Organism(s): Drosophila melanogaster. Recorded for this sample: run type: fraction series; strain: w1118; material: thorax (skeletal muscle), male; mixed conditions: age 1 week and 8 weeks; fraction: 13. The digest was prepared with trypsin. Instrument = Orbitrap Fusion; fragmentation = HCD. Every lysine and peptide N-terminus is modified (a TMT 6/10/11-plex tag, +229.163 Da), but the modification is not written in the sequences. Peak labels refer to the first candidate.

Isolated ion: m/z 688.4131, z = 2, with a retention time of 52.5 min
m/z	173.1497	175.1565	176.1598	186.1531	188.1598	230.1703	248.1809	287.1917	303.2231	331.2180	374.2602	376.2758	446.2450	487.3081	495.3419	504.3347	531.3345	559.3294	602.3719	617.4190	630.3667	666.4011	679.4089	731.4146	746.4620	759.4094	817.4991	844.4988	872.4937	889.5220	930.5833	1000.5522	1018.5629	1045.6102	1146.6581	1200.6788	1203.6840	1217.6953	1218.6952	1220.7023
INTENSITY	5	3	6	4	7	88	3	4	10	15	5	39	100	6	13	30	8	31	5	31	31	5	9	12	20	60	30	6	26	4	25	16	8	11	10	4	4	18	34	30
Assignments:
- 376.2758: y1 +K
- 504.3347: y2 +Q
- 617.4190: y3 +L
- 746.4620: y4 +E
- 817.4991: y5 +A
- 930.5833: y6 +I
- 1045.6102: y7 +D
- 331.2180: b1 +T
- 446.2450: b2 +D
- 559.3294: b3 +I
- 630.3667: b4 +A
- 759.4094: b5 +E
- 872.4937: b6 +L
- 1000.5522: b7 +Q
- 487.3081: y2-NH3
- 303.2231: a1
- 531.3345: a3
- 602.3719: a4
- 731.4146: a5
- 844.4988: a6
- 679.4089: parent-H2O^2
- 230.1703: intact tag
Sequence: TDIAELQK [secure, 99%]
Precursor error: -0.6 ppm
Bonds covered: 7 of 7
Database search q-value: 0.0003
Residues the ladder does not order: none